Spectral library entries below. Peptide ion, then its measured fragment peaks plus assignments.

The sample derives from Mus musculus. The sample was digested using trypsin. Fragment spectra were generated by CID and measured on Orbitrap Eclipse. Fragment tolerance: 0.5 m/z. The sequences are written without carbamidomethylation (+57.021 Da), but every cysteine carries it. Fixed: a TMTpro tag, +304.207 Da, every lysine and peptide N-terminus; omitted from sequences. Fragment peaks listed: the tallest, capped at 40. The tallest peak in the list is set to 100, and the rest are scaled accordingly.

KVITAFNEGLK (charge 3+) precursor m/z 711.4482
1. 369.22(5) "b1^2+"
2. 418.80(7) "b2^2+"
3. 451.34(19) "y1"
4. 475.50(13) "b3^2+"
5. 526.05(10) "b4^2+"
6. 552.38(4) "b5-H2O^2+"
7. 561.33(16) "b5^2+"
8. 564.32(5) "y2"
9. 621.27(27) "y3"
10. 622.16(5) "y3 M+1"
11. 634.95(23) "b6^2+"
12. 676.49(5)
13. 679.51(4)
14. 685.32(21)
15. 690.06(4)
16. 692.12(29) "b7^2+"
17. 696.69(4)
18. 732.44(4) "y4-H2O"
19. 750.48(10) "y4"
20. 756.61(33) "b8^2+"
21. 785.06(15) "b9^2+"
22. 827.43(4)
23. 841.55(22) "b10^2+"
24. 864.47(15) "y5"
25. 914.77(4)
26. 951.12(4)
27. 952.14(11)
28. 977.86(6)
29. 978.64(4)
30. 980.84(16)
31. 986.75(71)
32. 987.72(20)
33. 988.92(15)
34. 989.67(100)
35. 1001.39(4)
36. 1003.36(4)
37. 1011.54(8) "y6"
38. 1082.58(5) "y7"
39. 1183.67(7) "y8"
40. 1261.61(4)
Match confidence: firm, 99%

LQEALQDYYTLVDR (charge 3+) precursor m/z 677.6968
1. 243.96(8)
2. 290.09(17) "y2"
3. 338.13(12)
4. 373.81(48) "b4^2+"
5. 389.19(28) "y3"
6. 390.15(9) "y3 M+1"
7. 418.32(8) "b1"
8. 430.27(42) "b5^2+"
9. 494.44(13) "b6^2+"
10. 502.35(24) "y4"
11. 546.49(10)
12. 552.07(50) "b7^2+"
13. 578.05(8)
14. 586.69(10)
15. 587.22(17) "y9^2+"
16. 603.35(26) "y5"
17. 604.28(11) "y5 M+1"
18. 633.37(26) "b8^2+"
19. 633.93(21)
20. 666.07(12)
21. 714.90(18) "b9^2+"
22. 715.54(8)
23. 746.55(58) "b4"
24. 747.49(19) "b4 M+1"
25. 756.69(22)
26. 765.30(16) "b10^2+"
27. 766.22(73) "y6"
28. 767.37(21) "y6 M+1"
29. 813.26(100)
30. 822.12(23) "b11^2+"
31. 859.49(31) "b5"
32. 860.43(23)
33. 871.73(71) "b12^2+"
34. 929.46(21) "y7"
35. 930.48(14) "y7 M+1"
36. 1044.42(32) "y8"
37. 1045.46(31)
38. 1102.47(9) "b7"
39. 1172.40(19) "y9"
40. 1173.49(13) "y9 M+1"
Match confidence: firm, 99%

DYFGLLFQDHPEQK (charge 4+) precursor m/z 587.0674
1. 386.90(2)
2. 394.33(3)
3. 445.12(7)
4. 450.75(14) "b5^2+"
5. 451.40(16) "y1"
6. 453.62(4)
7. 454.18(3)
8. 471.93(3)
9. 477.22(2)
10. 480.73(11)
11. 482.46(6)
12. 483.14(6)
13. 507.23(19) "b6^2+"
14. 507.93(18)
15. 520.36(4)
16. 528.90(8)
17. 529.76(10) "y6^2+"
18. 539.21(5)
19. 543.85(2)
20. 564.04(3)
21. 579.42(2) "y2"
22. 646.13(2)
23. 649.54(2)
24. 655.14(8)
25. 667.05(100) "y8^2+"
26. 668.47(2)
27. 720.50(16)
28. 723.62(34) "y9^2+"
29. 724.64(3)
30. 730.38(3) "b3"
31. 780.54(3)
32. 787.40(14) "b4"
33. 788.37(7) "b4 M+1"
34. 805.46(4) "y4"
35. 808.40(3) "y11^2+"
36. 808.88(3)
37. 900.50(19) "b5"
38. 901.55(9) "b5 M+1"
39. 906.56(3)
40. 1013.46(4)
Match confidence: firm, 99%

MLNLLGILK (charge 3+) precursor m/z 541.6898
1. 335.23(5)
2. 352.37(3)
3. 367.73(3)
4. 388.42(6)
5. 389.03(3) "b4^2+"
6. 436.20(4)
7. 445.35(24) "b5^2+"
8. 451.41(86) "y1"
9. 464.78(3)
10. 467.93(4)
11. 473.90(31) "b6^2+"
12. 484.62(4)
13. 486.79(4)
14. 488.98(7)
15. 497.62(4)
16. 501.61(6)
17. 506.00(10)
18. 514.26(4)
19. 514.65(4)
20. 516.36(6)
21. 519.29(4)
22. 520.54(3)
23. 525.65(3)
24. 530.30(60) "b7^2+"
25. 531.00(11)
26. 532.76(17)
27. 550.69(4)
28. 563.87(4)
29. 564.52(45) "y2"
30. 565.05(9)
31. 565.79(3)
32. 572.82(5)
33. 578.22(4)
34. 587.02(100) "b8^2+"
35. 665.77(3)
36. 734.15(3)
37. 734.65(9) "y4"
38. 738.41(3)
39. 745.56(3)
40. 946.54(19) "b6"
Match confidence: firm, 99%

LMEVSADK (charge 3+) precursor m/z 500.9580
1. 274.14(5)
2. 319.16(4) "y3^2+"
3. 353.91(3)
4. 362.63(18) "y4^2+"
5. 388.31(4)
6. 389.28(23) "b4^2+"
7. 395.80(3)
8. 412.14(4) "y5^2+"
9. 418.66(3)
10. 423.99(28) "b5-H2O^2+"
11. 432.87(33) "b5^2+"
12. 446.41(3)
13. 451.27(25) "y1"
14. 452.20(4) "y1 M+1"
15. 458.82(5)
16. 459.41(100) "b6-H2O^2+"
17. 461.63(3)
18. 468.27(23)
19. 469.26(3)
20. 479.90(3)
21. 489.24(6)
22. 491.99(3)
23. 494.58(3)
24. 525.85(11) "b7^2+"
25. 548.32(4) "y2-H2O"
26. 565.24(3)
27. 566.45(81) "y2"
28. 629.04(3)
29. 637.37(11) "y3"
30. 638.31(3) "y3 M+1"
31. 678.34(13) "b3"
32. 679.30(3) "b3 M+1"
33. 706.36(3) "y4-H2O"
34. 724.47(7) "y4"
35. 777.40(23) "b4"
36. 778.41(5) "b4 M+1"
37. 789.38(4)
38. 846.41(6) "b5-H2O"
39. 847.35(3) "b5-H2O M+1"
40. 864.54(3) "b5"
Match confidence: firm, 99%

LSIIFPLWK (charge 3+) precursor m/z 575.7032
1. 295.04(11)
2. 304.16(12)
3. 318.88(11)
4. 344.45(14)
5. 357.46(13) "b4-H2O^2+"
6. 424.33(100) "y4^2+"
7. 450.58(20)
8. 451.19(35) "y1"
9. 459.62(17)
10. 460.12(11)
11. 462.95(30)
12. 466.58(11)
13. 467.96(25)
14. 470.39(10)
15. 488.06(11)
16. 488.46(35) "b6^2+"
17. 493.90(13)
18. 509.45(12)
19. 510.10(58)
20. 510.84(31)
21. 512.15(15)
22. 518.24(10)
23. 519.18(52)
24. 544.71(21)
25. 563.23(12)
26. 566.38(23)
27. 566.77(45)
28. 567.47(10)
29. 609.81(11)
30. 611.80(11)
31. 623.40(11)
32. 624.06(15)
33. 637.63(97) "y2"
34. 731.57(54) "b4"
35. 746.29(12)
36. 831.48(12)
37. 832.69(11)
38. 847.42(15)
39. 878.73(63) "b5"
40. 1088.93(14) "b7"
Match confidence: good, 90%